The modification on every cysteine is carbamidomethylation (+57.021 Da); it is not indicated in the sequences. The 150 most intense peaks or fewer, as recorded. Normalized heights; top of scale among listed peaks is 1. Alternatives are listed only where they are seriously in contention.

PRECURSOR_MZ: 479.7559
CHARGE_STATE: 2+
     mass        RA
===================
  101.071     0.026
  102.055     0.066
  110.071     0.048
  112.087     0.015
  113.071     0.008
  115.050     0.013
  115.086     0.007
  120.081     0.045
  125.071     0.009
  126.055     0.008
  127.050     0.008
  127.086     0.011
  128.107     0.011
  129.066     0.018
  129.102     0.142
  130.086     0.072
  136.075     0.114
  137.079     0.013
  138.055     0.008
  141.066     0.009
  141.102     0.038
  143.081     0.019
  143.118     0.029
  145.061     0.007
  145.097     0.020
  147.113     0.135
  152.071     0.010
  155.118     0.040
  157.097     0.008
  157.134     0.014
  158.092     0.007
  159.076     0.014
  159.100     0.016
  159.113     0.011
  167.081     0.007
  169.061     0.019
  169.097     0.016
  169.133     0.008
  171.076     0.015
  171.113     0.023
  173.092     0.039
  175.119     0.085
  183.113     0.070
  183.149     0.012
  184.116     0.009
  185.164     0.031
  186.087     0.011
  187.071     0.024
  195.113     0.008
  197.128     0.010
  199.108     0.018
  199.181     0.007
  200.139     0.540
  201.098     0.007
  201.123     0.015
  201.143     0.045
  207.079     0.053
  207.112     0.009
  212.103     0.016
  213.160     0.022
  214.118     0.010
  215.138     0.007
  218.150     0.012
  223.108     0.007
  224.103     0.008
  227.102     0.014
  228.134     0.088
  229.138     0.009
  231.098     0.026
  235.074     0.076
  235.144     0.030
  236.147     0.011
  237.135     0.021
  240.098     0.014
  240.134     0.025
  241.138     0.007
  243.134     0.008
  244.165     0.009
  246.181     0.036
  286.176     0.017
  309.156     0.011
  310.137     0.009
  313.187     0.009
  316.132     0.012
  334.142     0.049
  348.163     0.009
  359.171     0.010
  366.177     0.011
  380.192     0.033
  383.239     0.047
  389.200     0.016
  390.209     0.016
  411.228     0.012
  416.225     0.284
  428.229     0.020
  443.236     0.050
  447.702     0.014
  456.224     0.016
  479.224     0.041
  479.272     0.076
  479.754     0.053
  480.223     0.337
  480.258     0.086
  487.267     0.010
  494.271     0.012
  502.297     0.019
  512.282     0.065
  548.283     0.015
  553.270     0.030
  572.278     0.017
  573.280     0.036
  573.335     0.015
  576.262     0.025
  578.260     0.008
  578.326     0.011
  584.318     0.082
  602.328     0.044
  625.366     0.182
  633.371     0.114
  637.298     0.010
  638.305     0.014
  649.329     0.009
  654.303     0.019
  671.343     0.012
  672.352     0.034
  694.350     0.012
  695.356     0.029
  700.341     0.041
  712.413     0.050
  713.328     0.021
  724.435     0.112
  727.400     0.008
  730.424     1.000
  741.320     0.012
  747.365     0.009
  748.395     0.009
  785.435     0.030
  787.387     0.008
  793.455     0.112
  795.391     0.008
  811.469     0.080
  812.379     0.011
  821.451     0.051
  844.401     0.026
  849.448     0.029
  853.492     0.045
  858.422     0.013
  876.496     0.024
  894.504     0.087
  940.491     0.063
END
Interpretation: M[Oxidation]SVLEHVK
P(correct): 99%
Modifications: oxidation on M1
Chemical formula: C41H71N11O13S
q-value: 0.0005
Residues the ladder does not order: none
Interpreted peaks:
102.055 imm(E)
110.071 imm(H)
129.102 y1-H2O+
130.086 y1-NH3+
147.113 y1+
171.076 b2-CH4SO+
207.079 a2+
235.074 b2+
246.181 y2+
313.187 y5++
316.132 b3-H2O+
334.142 b3+
348.163 b6-H2O++
366.177 int EHV
380.192 int LEH
383.239 y3+
479.754 prec++
494.271 y4-H2O+
512.282 y4+
625.366 y5+
649.329 b6-CH4SO+
713.328 b6+
724.435 y6+
748.395 b7-CH4SO+
793.455 y7-H2O+
811.469 y7+

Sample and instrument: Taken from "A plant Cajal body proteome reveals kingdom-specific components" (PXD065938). organism=Nicotiana benthamiana. Experimental condition: material: leaf nuclear fractions and isolated Cajal bodies; extract: fluorescence-activated sorted nuclei and particles, crosslink reversed; method: label-free, Orbitrap Exploris 480, top20 HCD; pooled peak list. The protease used was trypsin. These are deconvoluted peaks, so an ion of higher charge, the precursor included, can appear at its 1+ m/z.